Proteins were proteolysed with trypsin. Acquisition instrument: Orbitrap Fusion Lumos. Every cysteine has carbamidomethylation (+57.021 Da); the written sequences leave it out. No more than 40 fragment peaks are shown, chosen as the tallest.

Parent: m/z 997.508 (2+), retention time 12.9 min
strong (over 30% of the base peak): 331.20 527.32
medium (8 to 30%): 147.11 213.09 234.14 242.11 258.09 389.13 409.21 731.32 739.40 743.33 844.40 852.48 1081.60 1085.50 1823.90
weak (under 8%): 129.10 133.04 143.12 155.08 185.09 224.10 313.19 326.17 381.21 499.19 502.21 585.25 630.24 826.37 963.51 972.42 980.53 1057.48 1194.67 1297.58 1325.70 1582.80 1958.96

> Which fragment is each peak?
[(147.11, "y(1) +K"), (234.14, "y(2) +S"), (331.20, "y(3) +P"), (527.32, "y(5) +PV"), (739.40, "y(7) +PD"), (852.48, "y(8) +L"), (980.53, "y(9) +Q"), (1081.60, "y(10) +T"), (1194.67, "y(11) +L"), (1325.70, "y(12) +M"), (1582.80, "y(14) +PC"), (1823.90, "y(17) +PGS"), (129.10, "y(1)-H2O"), (313.19, "y(3)-H2O"), (963.51, "y(9)-NH3"), (143.12, "a(2)"), (155.08, "PG internal"), (185.09, "SP internal"), (213.09, "PD internal"), (224.10, "PGS-H2O internal"), (242.11, "PGS internal"), (258.09, "PC internal"), (326.17, "LPD internal"), (381.21, "PVPS internal"), (389.13, "PCM internal"), (409.21, "PDPV internal"), (499.19, "PGSPC internal"), (502.21, "PCML internal"), (630.24, "PGSPCM internal"), (731.32, "PCMLTQ internal"), (133.04, "C(cam) immonium")]

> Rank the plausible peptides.
VAPGSPCMLTQLPDPVPSK 0.99

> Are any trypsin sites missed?
None were missed.

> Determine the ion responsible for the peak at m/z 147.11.
m/z 147.11 = y(1); the last residue (K), charge 1+.